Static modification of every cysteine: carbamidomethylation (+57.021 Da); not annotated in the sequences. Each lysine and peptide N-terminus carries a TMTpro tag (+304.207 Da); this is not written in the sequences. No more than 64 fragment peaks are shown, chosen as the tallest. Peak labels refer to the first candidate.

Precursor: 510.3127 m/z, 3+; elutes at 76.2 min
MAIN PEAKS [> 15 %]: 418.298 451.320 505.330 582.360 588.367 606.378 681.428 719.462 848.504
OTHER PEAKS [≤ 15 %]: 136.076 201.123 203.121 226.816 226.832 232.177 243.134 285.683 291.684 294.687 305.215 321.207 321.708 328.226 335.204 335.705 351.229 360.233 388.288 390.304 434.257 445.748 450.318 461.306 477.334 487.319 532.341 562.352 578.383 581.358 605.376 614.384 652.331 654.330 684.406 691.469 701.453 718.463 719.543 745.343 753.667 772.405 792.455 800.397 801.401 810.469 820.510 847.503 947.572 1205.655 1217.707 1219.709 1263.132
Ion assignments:
451.320 → y1
582.360 → y2
291.684 → y2^2
681.428 → y3
810.469 → y4
418.298 → b1
505.330 → b2
606.378 → b3
719.462 → b4
848.504 → b5
947.572 → b6
792.455 → y4-18
487.319 → b2-18
588.367 → b3-18
701.453 → b4-18
390.304 → a1
477.334 → a2
578.383 → a3
691.469 → a4
820.510 → a5
243.134 → LE internal
305.215 → cleaved tag
Best match: LSTLEVMK (0.99)
Formula: C56[13C]14H123N11[15N]4O19S; Mass error: -1.9 ppm; Intensity explained: 80%; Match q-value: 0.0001; Precursor neutral mass: 1527.916 Da; Stretches of unproven order: none

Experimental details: For digestion, trypsin was used. Instrument for these spectra: Orbitrap Fusion Lumos.